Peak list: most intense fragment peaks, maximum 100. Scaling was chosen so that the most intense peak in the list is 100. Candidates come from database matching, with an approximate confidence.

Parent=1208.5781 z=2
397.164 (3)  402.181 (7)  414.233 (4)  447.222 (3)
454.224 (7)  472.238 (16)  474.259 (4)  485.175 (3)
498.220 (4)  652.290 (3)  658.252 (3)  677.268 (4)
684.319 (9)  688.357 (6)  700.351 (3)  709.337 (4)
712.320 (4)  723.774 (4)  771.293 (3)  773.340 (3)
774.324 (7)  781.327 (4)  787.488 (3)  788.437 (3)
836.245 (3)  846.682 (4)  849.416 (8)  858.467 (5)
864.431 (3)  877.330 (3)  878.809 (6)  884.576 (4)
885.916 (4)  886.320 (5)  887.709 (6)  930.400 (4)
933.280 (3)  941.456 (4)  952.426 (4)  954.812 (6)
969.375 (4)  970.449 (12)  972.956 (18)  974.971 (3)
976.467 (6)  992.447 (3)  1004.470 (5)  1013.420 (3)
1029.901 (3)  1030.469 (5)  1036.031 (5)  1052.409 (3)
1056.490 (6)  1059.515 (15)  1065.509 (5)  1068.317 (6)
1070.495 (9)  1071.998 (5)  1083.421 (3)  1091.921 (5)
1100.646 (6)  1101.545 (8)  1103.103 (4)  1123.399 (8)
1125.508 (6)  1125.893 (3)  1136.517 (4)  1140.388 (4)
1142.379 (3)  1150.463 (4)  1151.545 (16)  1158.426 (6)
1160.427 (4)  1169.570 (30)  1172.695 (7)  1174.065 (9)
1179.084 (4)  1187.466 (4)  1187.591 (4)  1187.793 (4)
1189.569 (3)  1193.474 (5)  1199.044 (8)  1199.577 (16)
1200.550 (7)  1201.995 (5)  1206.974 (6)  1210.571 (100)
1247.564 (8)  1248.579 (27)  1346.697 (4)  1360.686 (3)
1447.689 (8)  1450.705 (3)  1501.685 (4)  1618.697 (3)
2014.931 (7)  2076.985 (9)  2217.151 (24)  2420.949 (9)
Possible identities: {"AEVTAPDGEVSLPSM[+15.9949]EVDVQAQK": "highly likely"}
Modifications: oxidation on M15
Chemical formula: C101H166N26O40S
Intensity explained: 20%
Cleavages seen: 7 of 22
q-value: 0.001
Fragment matches:
454.224 b5-H2O
472.238 b5
474.259 y4
684.319 b7
688.357 y6
972.956 y18 2+
1056.490 b11
1151.545 b12-H2O
1169.570 b12
1199.577 p-H2O 2+
1360.686 y12
1447.689 y13

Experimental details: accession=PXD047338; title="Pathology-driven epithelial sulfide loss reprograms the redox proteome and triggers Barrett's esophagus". The sample analysed here came from Homo sapiens. The study examines protein persulfidation and total proteome changes in esophageal epithelium across healthy squamous, reflux-exposed (GERD) and metaplastic (Barrett's esophagus) tissue from patients. Experimental models altering hydrogen sulfide levels are also used. Conditions of this sample: material: esophageal biopsy. Digestion protease: trypsin. Measurements were performed with timsTOF Pro 2 as the instrument.